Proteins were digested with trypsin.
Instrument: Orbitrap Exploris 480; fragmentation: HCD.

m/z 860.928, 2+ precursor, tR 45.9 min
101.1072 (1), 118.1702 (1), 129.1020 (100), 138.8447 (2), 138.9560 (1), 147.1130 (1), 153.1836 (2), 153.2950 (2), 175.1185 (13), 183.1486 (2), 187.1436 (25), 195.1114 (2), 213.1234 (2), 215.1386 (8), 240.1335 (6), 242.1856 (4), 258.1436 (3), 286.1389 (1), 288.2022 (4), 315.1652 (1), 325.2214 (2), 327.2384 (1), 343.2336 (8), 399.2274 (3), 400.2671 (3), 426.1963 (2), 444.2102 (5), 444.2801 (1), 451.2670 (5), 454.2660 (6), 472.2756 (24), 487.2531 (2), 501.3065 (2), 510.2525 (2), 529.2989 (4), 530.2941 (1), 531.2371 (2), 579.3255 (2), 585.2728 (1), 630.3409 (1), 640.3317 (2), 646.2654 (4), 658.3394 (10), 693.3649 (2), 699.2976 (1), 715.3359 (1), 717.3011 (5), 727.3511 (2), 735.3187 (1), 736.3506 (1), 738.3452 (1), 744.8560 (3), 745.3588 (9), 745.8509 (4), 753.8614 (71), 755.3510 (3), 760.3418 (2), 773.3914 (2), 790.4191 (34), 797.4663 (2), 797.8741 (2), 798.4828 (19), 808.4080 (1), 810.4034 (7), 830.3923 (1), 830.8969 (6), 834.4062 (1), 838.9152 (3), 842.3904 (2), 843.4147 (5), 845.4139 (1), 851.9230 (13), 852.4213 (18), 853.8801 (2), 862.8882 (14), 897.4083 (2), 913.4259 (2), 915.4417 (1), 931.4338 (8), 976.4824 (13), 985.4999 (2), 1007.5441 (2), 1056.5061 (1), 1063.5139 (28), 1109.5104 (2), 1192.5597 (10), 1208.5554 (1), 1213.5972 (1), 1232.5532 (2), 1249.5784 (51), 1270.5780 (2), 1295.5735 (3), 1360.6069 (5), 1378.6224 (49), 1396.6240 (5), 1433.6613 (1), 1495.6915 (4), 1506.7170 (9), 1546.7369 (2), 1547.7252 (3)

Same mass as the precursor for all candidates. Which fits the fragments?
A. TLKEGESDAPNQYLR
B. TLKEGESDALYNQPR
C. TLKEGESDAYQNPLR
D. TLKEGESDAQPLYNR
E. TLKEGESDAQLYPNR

Choose A, TLKEGESDAPNQYLR.

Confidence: very high, 99%
Peaks accounted for: 175.1185 is y1, 288.2022 is y2, 451.2670 is y3, 579.3255 is y4, 693.3649 is y5, 790.4191 is y6, 976.4824 is y8, 1063.5139 is y9, 1192.5597 is y10, 1249.5784 is y11, 1378.6224 is y12, 1506.7170 is y13, 753.8614 is y13 2+, 810.4034 is y14 2+, 215.1386 is b2, 343.2336 is b3, 472.2756 is b4, 529.2989 is b5, 658.3394 is b6, 931.4338 is b9, 1270.5780 is b12, 1433.6613 is b13, 1546.7369 is b14, 773.3914 is y6-NH3, 1232.5532 is y11-NH3, 1360.6069 is y12-H2O, 744.8560 is y13-H2O 2+, 325.2214 is b3-H2O, 454.2660 is b4-H2O, 640.3317 is b6-H2O, 842.3904 is b8-H2O, 913.4259 is b9-H2O, 187.1436 is a2, 444.2801 is a4, 630.3409 is a6, 851.9230 is prec-H2O 2+, 852.4213 is prec-NH3 2+, 240.1335 is KE-H2O internal, 242.1856 is LK internal, 258.1436 is KE internal, 315.1652 is KEG internal, 444.2102 is KEGE internal, 101.1072 is immonium K